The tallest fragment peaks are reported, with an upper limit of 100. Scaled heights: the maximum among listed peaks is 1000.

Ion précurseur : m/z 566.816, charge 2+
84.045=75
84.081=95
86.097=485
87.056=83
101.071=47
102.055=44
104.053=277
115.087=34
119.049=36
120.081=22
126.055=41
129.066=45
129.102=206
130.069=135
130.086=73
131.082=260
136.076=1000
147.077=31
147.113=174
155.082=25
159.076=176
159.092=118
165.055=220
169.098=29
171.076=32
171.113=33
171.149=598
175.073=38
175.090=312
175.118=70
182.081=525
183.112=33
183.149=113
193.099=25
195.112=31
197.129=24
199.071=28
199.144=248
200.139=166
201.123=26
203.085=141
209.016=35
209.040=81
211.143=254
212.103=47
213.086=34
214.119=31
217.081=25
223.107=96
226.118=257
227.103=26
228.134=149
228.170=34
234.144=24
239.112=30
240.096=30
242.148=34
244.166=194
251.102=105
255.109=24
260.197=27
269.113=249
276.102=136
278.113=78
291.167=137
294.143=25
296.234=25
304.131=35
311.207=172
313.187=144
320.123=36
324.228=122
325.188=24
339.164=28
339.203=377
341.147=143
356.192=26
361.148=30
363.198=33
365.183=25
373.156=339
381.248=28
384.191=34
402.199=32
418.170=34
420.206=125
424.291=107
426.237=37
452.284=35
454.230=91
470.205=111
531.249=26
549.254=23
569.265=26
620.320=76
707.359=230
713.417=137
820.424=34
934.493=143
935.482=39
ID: VVNISSLEGSK 99%
Modified residues: none
Chemical formula: C48H85N13O18
Monoisotopic mass: 1131.6136 Da
Explained intensity: 28%
Bonds covered: 8 of 10
Neutral mass: 1131.617 Da
Order taken from the database: S6-L7
Fragment matches:
84.045 E-H2O immonium
84.081 K-NH3 immonium
86.097 L/I immonium
87.056 N immonium
102.055 E immonium
129.102 y1-H2O
130.086 y1-NH3
147.113 y1
171.149 a2
199.144 b2
234.144 y2
291.167 y3
313.187 b3
402.199 y4-H2O
420.206 y4
620.320 y6
707.359 y7
713.417 b7
934.493 y9

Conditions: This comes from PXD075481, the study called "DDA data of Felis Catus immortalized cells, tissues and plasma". The sample was sourced from Felis catus. Tissue homogenized in 8 M urea, reduced (TCEP), alkylated (iodoacetamide), trypsin digested, C18 cleaned; nanoLC DDA on Q Exactive HF, mostly 4 h gradients, three replicate runs per tissue. Sample conditions: material: brain tissue; health: healthy. Protease used: trypsin. Mass spectrometer: Q Exactive HF. Fragmentation method: HCD.